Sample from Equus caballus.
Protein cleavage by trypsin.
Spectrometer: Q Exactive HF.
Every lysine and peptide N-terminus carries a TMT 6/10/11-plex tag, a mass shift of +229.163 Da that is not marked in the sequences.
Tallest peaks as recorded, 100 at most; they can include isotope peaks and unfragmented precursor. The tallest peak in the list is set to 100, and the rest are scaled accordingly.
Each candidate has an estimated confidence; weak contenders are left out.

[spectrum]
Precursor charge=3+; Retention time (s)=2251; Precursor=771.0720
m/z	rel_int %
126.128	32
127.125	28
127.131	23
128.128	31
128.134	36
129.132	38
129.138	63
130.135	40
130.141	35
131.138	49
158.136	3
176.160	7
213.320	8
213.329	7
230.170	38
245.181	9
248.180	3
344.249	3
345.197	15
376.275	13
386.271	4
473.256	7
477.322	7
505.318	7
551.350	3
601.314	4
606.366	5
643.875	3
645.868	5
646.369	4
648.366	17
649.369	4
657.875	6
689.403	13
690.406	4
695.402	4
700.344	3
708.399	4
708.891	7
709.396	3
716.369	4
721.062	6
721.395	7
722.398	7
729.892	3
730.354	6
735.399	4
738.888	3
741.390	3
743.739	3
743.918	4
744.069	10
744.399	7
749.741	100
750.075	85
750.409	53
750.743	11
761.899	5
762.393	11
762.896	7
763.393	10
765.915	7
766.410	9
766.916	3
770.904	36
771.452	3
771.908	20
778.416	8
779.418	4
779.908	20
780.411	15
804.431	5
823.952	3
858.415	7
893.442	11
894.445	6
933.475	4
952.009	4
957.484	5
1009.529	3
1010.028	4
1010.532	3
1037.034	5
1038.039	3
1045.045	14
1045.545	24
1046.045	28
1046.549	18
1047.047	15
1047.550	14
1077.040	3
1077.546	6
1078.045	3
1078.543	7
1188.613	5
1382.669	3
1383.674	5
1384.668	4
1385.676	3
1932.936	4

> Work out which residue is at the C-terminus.
K, lysine.

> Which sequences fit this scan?
DQQEQVKEDM(ox)ETK
Conf.: secure, 99%

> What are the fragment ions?
  126.128 reporter ion
  127.125 reporter ion
  127.131 reporter ion
  128.128 reporter ion
  128.134 reporter ion
  129.132 reporter ion
  129.138 reporter ion
  130.135 reporter ion
  130.141 reporter ion
  131.138 reporter ion
  230.170 intact tag
  345.197 b1
  376.275 y1
  473.256 b2
  477.322 y2
  601.314 b3
  606.366 y3
  657.875 b7++
  689.403 y4-CH4SO
  690.406 y4-CH4SO isotope
  722.398 b8++
  730.354 b4
  749.741 precursor-CH4SO+++
  750.075 precursor-CH4SO+++ isotope
  750.409 precursor-CH4SO+++ 2nd isotope
  750.743 precursor-CH4SO+++ 3rd isotope
  779.908 b9++
  780.411 b9++ isotope
  804.431 y5-CH4SO
  858.415 b5
  933.475 y6-CH4SO
  957.484 b6

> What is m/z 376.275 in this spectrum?
m/z 376.275: y1, the last residue (K), charge 1+.

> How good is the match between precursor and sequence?
From the calculated m/z, 771.0733, an error of -1.7 ppm follows.

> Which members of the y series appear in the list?
y1, y2 and y3.

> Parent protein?
Ryanodine receptor 1 (RYR1, A0A3Q2ID92), residues 4946 to 4958; the same sequence is also encoded elsewhere (other genes: 1).